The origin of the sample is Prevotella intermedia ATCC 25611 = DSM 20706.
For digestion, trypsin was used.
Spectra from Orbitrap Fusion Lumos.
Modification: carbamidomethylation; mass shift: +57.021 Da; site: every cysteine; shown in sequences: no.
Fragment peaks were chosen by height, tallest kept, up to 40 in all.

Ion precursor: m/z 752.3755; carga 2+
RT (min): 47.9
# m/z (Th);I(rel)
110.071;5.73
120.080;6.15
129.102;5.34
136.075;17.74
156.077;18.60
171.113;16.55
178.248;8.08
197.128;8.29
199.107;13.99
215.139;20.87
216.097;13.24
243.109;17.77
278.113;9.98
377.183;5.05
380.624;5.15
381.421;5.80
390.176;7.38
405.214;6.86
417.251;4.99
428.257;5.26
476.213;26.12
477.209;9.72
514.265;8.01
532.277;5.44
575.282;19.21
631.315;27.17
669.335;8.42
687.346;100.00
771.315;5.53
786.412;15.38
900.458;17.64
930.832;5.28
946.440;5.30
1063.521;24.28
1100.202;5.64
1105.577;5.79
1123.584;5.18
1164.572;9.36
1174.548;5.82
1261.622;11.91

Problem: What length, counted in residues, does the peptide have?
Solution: 13 residues long.

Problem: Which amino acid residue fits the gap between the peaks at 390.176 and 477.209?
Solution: gap=87.033; residue=serine (S); residue mass=87.032

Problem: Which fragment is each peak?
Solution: 156.077 (y1) | 243.109 (y2) | 390.176 (y3) | 477.209 (y4) | 687.346 (y6) | 786.412 (y7) | 900.458 (y8) | 1063.521 (y9) | 1164.572 (y10) | 631.315 (y11++) | 669.335 (y6-H2O) | 215.139 (a2) | 171.113 (internal-PT-CO) | 197.128 (internal-VP) | 199.107 (internal-PT) | 278.113 (internal-YN) | 377.183 (internal-YNV) | 476.213 (internal-PTYN) | 532.277 (internal-PLSFS) | 575.282 (internal-PTYNV) | 110.071 (immonium H) | 120.080 (immonium F) | 136.075 (immonium Y)

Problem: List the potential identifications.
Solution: ELPTYNVPLSFSH (confidence 99%)

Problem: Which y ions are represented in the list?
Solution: y1, y2, y3, y4, y6, y7, y8, y9, y10 and y11.